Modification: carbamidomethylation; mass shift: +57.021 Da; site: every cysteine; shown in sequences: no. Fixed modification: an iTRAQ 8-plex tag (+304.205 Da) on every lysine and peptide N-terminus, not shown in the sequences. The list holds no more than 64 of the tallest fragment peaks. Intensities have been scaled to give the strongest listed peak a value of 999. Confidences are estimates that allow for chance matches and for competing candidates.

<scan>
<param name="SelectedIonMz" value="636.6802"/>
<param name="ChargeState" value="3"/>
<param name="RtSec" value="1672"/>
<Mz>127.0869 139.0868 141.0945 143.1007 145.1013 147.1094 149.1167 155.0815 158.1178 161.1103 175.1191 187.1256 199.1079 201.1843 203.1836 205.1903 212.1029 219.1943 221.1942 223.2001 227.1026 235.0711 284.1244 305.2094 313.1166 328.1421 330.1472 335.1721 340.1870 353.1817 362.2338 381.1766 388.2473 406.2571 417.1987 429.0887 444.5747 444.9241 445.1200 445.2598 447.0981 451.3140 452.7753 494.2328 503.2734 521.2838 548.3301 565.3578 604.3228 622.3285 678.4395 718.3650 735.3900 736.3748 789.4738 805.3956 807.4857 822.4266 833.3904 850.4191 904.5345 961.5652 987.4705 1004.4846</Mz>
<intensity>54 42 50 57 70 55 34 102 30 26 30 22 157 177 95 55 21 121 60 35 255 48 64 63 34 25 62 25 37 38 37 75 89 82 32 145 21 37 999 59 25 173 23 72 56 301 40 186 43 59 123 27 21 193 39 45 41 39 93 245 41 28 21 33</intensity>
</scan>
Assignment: TDTNNPGPEINK, 99%
Modified residues: only the fixed ones; Chemical formula: C67[13C]14H134N22[15N]2O28; Monoisotopic mass: 1907.0210 Da; Intensity explained: 39%; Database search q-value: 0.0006
Fragment matches:
451.31 y1
565.36 y2
678.44 y3
807.49 y4
904.53 y5
452.78 y5(2+)
961.57 y6
406.26 b1
521.28 b2
622.33 b3
736.37 b4
850.42 b5
1004.48 b7
548.33 y2-NH3
789.47 y4-H2O
503.27 b2-H2O
604.32 b3-H2O
718.37 b4-H2O
833.39 b5-NH3
987.47 b7-NH3
822.43 a5
284.12 internal GPE
340.19 internal PEI
381.18 internal PGPE
305.21 tag ion

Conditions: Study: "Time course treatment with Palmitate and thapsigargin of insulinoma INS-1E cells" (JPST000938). The sample was sourced from Rattus rattus. Sample conditions: material: INS-1E insulinoma cells; strain: INS-1E. Protein cleavage by trypsin. Acquisition details: instrument LTQ Orbitrap Velos, fragmentation HCD.